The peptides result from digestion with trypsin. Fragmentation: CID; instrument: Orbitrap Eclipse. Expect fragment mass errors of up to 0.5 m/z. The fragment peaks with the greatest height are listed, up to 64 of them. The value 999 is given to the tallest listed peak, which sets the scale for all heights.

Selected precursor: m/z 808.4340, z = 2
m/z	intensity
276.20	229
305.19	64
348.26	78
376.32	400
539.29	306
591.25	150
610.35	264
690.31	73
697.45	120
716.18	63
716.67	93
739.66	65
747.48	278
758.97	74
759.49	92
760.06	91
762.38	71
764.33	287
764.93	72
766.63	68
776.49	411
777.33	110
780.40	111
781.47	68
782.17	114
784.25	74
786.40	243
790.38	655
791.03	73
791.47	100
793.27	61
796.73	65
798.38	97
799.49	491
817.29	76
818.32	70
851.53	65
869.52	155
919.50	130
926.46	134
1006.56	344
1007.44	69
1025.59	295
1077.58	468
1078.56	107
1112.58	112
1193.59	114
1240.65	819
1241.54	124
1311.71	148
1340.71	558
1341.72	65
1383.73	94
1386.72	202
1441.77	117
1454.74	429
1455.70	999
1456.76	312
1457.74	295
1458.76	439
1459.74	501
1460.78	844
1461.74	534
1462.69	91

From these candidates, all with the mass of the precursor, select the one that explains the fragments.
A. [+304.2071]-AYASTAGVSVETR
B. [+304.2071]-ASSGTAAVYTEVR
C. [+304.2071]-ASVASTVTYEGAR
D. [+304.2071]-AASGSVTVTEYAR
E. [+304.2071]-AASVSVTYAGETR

A, that is, [+304.2071]-AYASTAGVSVETR.

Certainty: 99%
Ions assigned:
276.20: y2
348.26: a1
376.32: b1
539.29: b2 or y11^2+
591.25: y5
610.35: b3
690.31: y6
697.45: b4
747.48: y7
780.40: b5-H2O
798.38: b5
799.49: prec-H2O^2+
851.53: b6-H2O
869.52: b6
919.50: y9
926.46: b7
1006.56: y10
1007.44: y10 isotope
1025.59: b8
1077.58: y11
1078.56: y11 isotope
1112.58: b9
1193.59: b10-H2O
1240.65: y12
1241.54: y12 isotope
1340.71: b11
1341.72: b11 isotope
1441.77: b12